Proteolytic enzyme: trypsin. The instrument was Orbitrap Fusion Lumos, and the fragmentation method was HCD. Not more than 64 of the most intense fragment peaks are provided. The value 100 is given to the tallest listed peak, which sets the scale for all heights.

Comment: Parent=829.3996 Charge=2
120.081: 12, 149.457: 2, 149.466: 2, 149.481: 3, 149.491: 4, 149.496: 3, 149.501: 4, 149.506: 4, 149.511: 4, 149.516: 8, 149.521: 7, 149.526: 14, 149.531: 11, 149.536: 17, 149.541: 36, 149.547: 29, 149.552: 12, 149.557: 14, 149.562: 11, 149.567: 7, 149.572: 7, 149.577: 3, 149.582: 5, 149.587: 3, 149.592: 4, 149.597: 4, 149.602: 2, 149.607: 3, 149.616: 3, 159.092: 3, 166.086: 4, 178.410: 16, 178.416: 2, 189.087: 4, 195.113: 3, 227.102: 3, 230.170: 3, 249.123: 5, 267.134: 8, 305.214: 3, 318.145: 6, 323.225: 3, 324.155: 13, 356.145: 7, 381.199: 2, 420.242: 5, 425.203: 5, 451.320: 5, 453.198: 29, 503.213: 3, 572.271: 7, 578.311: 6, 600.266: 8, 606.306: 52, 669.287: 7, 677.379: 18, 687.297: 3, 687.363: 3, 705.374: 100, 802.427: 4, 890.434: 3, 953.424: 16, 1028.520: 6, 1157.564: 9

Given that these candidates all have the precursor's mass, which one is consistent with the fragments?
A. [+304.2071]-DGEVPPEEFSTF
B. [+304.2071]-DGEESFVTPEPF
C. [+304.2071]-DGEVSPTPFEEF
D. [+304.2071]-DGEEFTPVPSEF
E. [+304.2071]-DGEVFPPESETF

A fits best. Matched b and y ions by option: 9 for A, 3 for B, 5 for C, 3 for D and 6 for E.

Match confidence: 0.99
Fragment matches:
- F immonium, 120.08
- y1, 166.09
- y2-18, 249.12
- y2, 267.13
- whole tag, 305.21
- internal PPE, 324.16
- internal PEE, 356.15
- b1, 420.24
- internal PPEE, 453.20
- internal PEEF, 503.21
- a3, 578.31
- internal PPEEF, 600.27
- b3, 606.31
- a4, 677.38
- internal PPEEFS, 687.30
- b4-18, 687.36
- b4, 705.37
- b5, 802.43
- y8, 953.42
- b7, 1028.52
- b8, 1157.56